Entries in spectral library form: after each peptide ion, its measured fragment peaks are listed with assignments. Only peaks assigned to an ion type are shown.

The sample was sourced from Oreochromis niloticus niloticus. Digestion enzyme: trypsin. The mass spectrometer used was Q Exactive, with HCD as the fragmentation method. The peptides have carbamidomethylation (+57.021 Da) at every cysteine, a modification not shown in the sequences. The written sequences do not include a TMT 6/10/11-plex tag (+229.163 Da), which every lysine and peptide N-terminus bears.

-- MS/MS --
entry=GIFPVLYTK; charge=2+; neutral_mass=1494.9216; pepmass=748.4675
230.170 / 100.00 "cleaved tag"
400.275 / 55.15 "b2"
547.344 / 51.80 "b3"
287.191 / 40.56 "b1"
372.280 / 39.54 "a2"
949.591 / 37.39 "y6"
376.275 / 28.97 "y1"
120.081 / 25.80 "immonium F"
640.386 / 22.64 "y3"
477.323 / 22.00 "y2"
519.349 / 18.05 "a3"
743.465 / 17.42 "b5"
753.474 / 16.05 "y4"
856.549 / 14.86 "b6"
1096.659 / 13.92 "y7"
197.128 / 11.09 "internal PV"
310.212 / 8.01 "internal PVL"
169.133 / 7.95 "internal PV-CO"
715.470 / 7.71 "a5"
259.196 / 7.62 "a1"
136.076 / 6.21 "immonium Y"
1019.611 / 5.75 "b7"
852.538 / 4.85 "y5"
644.397 / 4.40 "b4"
828.554 / 3.75 "a6"
1120.661 / 2.66 "b8"
344.196 / 2.33 "internal FPV"
245.128 / 2.32 "internal FP"
217.133 / 2.14 "internal FP-CO"
473.276 / 1.72 "internal PVLY"
457.281 / 1.63 "internal IFPV"
1209.738 / 1.60 "y8"
Confidence: very strong

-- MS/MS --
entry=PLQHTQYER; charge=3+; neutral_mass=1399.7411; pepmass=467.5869
110.071 / 100.00 "immonium H"
230.170 / 45.60 "cleaved tag"
175.119 / 24.94 "y1"
568.366 / 21.78 "b3"
440.307 / 16.76 "b2"
696.331 / 13.93 "y5"
136.076 / 10.80 "immonium Y"
101.071 / 10.73 "immonium Q"
412.312 / 8.38 "a2"
595.283 / 7.46 "y4"
540.371 / 6.12 "a3"
461.584 / 5.32 "p-H2O+++"
158.092 / 4.86 "y1-NH3"
221.103 / 4.55 "internal HT-H2O"
230.113 / 4.17 "internal TQ"
112.087 / 3.81 "immonium R-NH3"
833.389 / 3.71 "y6"
102.055 / 3.60 "immonium E"
578.256 / 3.35 "y4-NH3"
353.216 / 3.16 "b4++"
408.193 / 2.63 "y6-H2O++"
815.380 / 2.55 "y6-H2O"
239.114 / 2.34 "internal HT"
304.161 / 2.28 "y2"
287.135 / 2.27 "y2-NH3"
450.198 / 2.22 "y3-NH3"
394.734 / 2.19 "b5-H2O++"
344.213 / 2.11 "b4-H2O++"
293.113 / 1.88 "internal YE"
458.763 / 1.76 "b6-H2O++"
403.739 / 1.68 "b5++"
577.272 / 1.67 "y4-H2O"
Confidence: very strong